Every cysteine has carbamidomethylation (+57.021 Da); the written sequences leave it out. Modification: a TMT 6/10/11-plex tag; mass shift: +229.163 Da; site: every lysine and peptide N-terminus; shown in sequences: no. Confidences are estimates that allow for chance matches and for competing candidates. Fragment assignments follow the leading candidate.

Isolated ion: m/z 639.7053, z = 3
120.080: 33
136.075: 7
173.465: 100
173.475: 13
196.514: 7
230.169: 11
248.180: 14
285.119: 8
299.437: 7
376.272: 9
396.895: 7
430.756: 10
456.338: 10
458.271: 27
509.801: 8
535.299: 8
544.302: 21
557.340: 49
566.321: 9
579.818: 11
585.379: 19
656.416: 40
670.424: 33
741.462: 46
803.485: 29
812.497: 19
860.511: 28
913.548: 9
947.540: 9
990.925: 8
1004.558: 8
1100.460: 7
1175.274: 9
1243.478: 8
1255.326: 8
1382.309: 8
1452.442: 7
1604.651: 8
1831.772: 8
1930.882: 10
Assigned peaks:
557.340  y5
741.462  y7
656.416  b4
670.424  y6
120.080  imm. F
803.485  b5
860.511  b6
458.271  y4
585.379  b3
812.497  y8
230.169  tag ion
456.338  b2
947.540  b7
913.548  y9
1004.558  b8
Peptide call: LIEAFGSGTAAIVSPVR (near certain, 99%)
PTMs: only the fixed ones | Calculated mass: 1916.0934 Da | Mass error: +0.3 ppm | Share of listed intensity explained: 54% | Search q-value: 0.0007 | From protein: Branched-chain-amino-acid aminotransferase (CTHT_0042870, G0SAN1) | Location: 352-368 | Species: Chaetomium thermophilum

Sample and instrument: Organism(s): Thermochaetoides thermophila. Recorded for this sample: strain: CGMCC 3.17990; material: mycelium; medium: CCM medium; time: 3 days growth; temperature: 30, 50 and 55 °C mixed in one TMT set; fraction: 8. Proteins were proteolysed with trypsin. Setup: Q Exactive Plus, HCD.